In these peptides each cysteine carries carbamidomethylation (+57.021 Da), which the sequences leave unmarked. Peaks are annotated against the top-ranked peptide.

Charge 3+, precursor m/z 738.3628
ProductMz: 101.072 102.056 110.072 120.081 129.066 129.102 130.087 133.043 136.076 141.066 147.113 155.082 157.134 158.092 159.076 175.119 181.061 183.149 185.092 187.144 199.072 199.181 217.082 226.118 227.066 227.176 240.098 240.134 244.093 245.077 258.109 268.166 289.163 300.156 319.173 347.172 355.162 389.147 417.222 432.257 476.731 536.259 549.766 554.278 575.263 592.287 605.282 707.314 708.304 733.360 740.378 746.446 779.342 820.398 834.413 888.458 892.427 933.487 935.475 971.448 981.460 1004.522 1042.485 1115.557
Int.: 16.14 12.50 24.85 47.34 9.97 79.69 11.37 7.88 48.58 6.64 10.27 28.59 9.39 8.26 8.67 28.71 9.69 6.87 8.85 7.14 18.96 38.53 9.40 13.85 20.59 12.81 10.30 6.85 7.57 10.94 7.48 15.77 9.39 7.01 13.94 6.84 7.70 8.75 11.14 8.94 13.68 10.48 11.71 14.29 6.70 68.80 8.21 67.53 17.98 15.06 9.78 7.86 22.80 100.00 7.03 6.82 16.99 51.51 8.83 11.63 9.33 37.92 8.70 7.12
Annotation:
m/z 101.07: immonium Q
m/z 102.06: immonium E
m/z 120.08: immonium F
m/z 133.04: immonium C(cam)
m/z 141.07: internal GT-H2O
m/z 158.09: y1-NH3
m/z 159.08: internal GT
m/z 175.12: y1
m/z 199.07: internal TD-H2O
m/z 199.18: internal II-CO
m/z 217.08: internal TD
m/z 227.07: internal DE-H2O
m/z 227.18: internal II
m/z 240.10: internal EQ-H2O
m/z 245.08: internal DE
m/z 258.11: internal EQ
m/z 319.17: y3
m/z 347.17: b3
m/z 389.15: internal IDC
m/z 432.26: y4
m/z 476.73: b9^2
m/z 575.26: y5-NH3
m/z 592.29: y5
m/z 605.28: b11^2
m/z 707.31: y6
m/z 820.40: y7
m/z 888.46: b9-CH4SO
m/z 933.49: y8
m/z 1004.52: y9
m/z 1115.56: y10-NH3
Hits:
1. KAM(+15.99)KGFGTDEQAIIDCLGSR - near certain, 99%
PTMs: oxidation on M3 | Share of listed intensity explained: 57% | Source protein: Annexin A11 (ANXA11, P50995) | Residues: 211-230 | Protein's organism: Homo sapiens | Measured neutral mass: 2212.067 Da | Order taken from the database: K1-M3, K4-D9, E10-Q11, G18-S19

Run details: Source species: Homo sapiens. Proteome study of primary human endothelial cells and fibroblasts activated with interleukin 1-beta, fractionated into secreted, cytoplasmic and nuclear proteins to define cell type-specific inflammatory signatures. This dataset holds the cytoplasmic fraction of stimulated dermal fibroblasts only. The sample: material: primary fibroblasts; treatment: interleukin 1-beta; extract: cytoplasmic fraction; method: Q Exactive, data-dependent, label-free. Protease used: trypsin. Precursors were fragmented using HCD.